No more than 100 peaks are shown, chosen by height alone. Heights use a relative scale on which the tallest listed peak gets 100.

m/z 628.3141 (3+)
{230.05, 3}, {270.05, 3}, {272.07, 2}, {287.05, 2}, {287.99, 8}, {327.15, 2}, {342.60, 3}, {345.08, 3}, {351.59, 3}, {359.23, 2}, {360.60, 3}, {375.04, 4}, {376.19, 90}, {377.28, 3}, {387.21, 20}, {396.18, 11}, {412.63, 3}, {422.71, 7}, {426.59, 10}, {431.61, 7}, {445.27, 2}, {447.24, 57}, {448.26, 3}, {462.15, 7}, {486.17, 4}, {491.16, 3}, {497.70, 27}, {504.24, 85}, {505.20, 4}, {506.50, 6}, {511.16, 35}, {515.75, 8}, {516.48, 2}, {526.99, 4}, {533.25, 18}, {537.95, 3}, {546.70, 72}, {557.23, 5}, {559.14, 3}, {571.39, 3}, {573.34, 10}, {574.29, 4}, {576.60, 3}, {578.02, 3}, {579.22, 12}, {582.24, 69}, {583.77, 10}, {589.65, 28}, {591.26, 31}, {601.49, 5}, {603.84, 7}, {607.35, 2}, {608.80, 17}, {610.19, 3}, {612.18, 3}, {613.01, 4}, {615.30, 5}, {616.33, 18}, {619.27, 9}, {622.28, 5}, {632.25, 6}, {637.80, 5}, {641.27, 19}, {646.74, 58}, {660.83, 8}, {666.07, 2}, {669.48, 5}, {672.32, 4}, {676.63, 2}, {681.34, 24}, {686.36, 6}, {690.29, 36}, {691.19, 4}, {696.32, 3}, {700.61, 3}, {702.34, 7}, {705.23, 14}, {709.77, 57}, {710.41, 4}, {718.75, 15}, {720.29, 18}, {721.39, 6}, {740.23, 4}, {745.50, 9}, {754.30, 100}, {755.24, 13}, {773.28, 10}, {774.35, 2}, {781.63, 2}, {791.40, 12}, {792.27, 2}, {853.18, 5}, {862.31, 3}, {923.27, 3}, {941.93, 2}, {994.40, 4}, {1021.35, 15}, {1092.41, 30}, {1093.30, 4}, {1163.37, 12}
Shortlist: {"[TMT6plex]-VNGDAS[Phospho]PAAAESGAK[TMT6plex]": "99%"}
PTMs: a TMT 6/10/11-plex tag on the N-terminus, phosphorylation on S6 and a TMT 6/10/11-plex tag on K15; Formula: C70[13C]8H130N19[15N]2O30P; Error: -1.8 ppm; Share of listed intensity explained: 76%; Bond coverage: 10 of 14; Protein match: Myristoylated alanine-rich C-kinase substrate (MARCKS, P29966); Species: Homo sapiens; Measured neutral mass: 1881.920 Da; Residues whose order the peaks leave open: V1-D4, P7-A8
Assignments:
376.19	y(1)
377.28	y(1) isotope
396.18	y(6) 2+
426.59	b(7)-H3PO4 2+
447.24	y(2)
448.26	y(2) isotope
462.15	b(8)-H3PO4 2+
497.70	b(9)-H3PO4 2+
504.24	y(3)
505.20	y(3) isotope
511.16	b(8) 2+
515.75	y(9) 2+
533.25	b(10)-H3PO4 2+
546.70	b(9) 2+
573.34	b(10)-H2O 2+ or y(4)-H2O
582.24	b(10) 2+
591.26	y(4)
615.30	b(4)
641.27	b(12)-H3PO4 2+
646.74	b(11) 2+
681.34	b(12)-H2O 2+
686.36	b(5)
690.29	b(12) 2+
702.34	y(5)-H2O
705.23	b(14)-H3PO4 2+
709.77	b(13)-H2O 2+
718.75	b(13) 2+
720.29	y(5)
721.39	y(5) isotope
745.50	b(14)-H2O 2+
754.30	b(14) 2+
773.28	y(6)-H2O
791.40	y(6)
792.27	y(6) isotope
853.18	b(6)
862.31	y(7)
994.40	b(9)-H3PO4
1021.35	b(8)
1092.41	b(9)
1093.30	b(9) isotope
1163.37	b(10)

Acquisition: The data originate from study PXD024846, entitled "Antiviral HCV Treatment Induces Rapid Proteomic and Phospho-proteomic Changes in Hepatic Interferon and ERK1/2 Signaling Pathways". The sample originates from Homo sapiens. Sample conditions: material: liver biopsy; clinical group: chronic hepatitis C virus infection; treatment: before and after direct-acting antiviral therapy mixed in TMT plex. The measurements were made on Orbitrap Fusion. Fragments were measured at unit resolution, so match them within 0.5 m/z.